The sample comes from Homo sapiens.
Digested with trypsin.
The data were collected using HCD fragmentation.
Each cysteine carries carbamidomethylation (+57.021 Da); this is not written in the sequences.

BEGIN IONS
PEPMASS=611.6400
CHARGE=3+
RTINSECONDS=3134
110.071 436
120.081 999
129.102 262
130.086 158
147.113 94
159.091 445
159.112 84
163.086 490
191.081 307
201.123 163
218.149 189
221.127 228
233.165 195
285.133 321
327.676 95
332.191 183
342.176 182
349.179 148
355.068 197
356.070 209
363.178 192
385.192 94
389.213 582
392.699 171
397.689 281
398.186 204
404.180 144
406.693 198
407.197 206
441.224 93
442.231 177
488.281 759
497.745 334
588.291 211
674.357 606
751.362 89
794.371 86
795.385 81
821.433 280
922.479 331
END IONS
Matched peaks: 147.113 [y1], 218.149 [y2], 332.191 [y3], 389.213 [y4], 488.281 [y5], 674.357 [y6], 821.433 [y7], 922.479 [y8], 191.081 [b1], 441.224 [b3], 588.291 [b4], 363.178 [b5^2+], 406.693 [b6^2+], 751.362 [b12^2+], 129.102 [y1-H2O], 130.086 [y1-NH3], 201.123 [y2-NH3], 794.371 [b6-H2O], 397.689 [b6-H2O^2+], 497.745 [b8-H2O^2+], 163.086 [a1], 285.133 [int(HF)], 342.176 [int(VGNA)], 110.071 [imm H], 120.081 [imm F], 159.091 [imm W], 407.197 [b6^2+ 13C]
Possible identities:
* (+43.01)-FLHFHSVTFWVGNAK (90%)
PTMs: carbamylation on the N-terminus | Mass error: -9.6 ppm | Protein's organism: Homo sapiens | Observed mass: 1831.898 Da